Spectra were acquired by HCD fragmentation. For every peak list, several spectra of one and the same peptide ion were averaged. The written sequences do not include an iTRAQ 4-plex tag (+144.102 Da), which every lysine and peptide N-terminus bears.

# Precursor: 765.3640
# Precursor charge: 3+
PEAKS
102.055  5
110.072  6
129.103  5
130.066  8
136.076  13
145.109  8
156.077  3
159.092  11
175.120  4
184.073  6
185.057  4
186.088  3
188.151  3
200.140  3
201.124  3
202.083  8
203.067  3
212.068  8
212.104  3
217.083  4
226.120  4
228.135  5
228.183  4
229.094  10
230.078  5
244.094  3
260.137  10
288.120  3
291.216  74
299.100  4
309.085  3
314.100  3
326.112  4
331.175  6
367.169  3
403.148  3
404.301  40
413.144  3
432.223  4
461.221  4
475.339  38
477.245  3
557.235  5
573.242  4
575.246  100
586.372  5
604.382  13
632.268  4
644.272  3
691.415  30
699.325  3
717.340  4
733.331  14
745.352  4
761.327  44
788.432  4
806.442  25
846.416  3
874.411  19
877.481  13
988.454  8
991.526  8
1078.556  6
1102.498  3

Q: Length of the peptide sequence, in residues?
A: Number of residues: 18.

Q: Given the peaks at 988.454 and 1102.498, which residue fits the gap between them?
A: Difference 114.044, in line with asparagine (N) (residue mass 114.043).

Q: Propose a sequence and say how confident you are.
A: DAEDWLNNNSNADSEALK
P(correct): 99%

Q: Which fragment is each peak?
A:
y1	291.216
y2	404.301
y3	475.339
y4	604.382
y5	691.415
y6	806.442
y7	877.481
y8	991.526
y9	1078.556
b1	260.137
b2	331.175
b4	575.246
b5	761.327
b6	874.411
b7	988.454
b8	1102.498
y4-18	586.372
y6-18	788.432
b4-18	557.235
a3	432.223
a5	733.331
a6	846.416
NS-18 internal	184.073
DS-18 internal	185.057
NA internal	186.088
LN-28 internal	200.140
NS internal	202.083
DS internal	203.067
SE internal	217.083
LN internal	228.135
NN internal	229.094
SEA internal	288.120
ADSE internal	403.148
E immonium	102.055
W immonium	159.092
tag ion	145.109

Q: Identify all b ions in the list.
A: b1, b2, b4, b5, b6, b7 and b8.

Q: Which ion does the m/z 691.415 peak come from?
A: m/z 691.415 corresponds to y5, i.e. the last 5 residues (SEALK), charge 1+.

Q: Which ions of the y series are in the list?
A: y1, y2, y3, y4, y5, y6, y7, y8 and y9.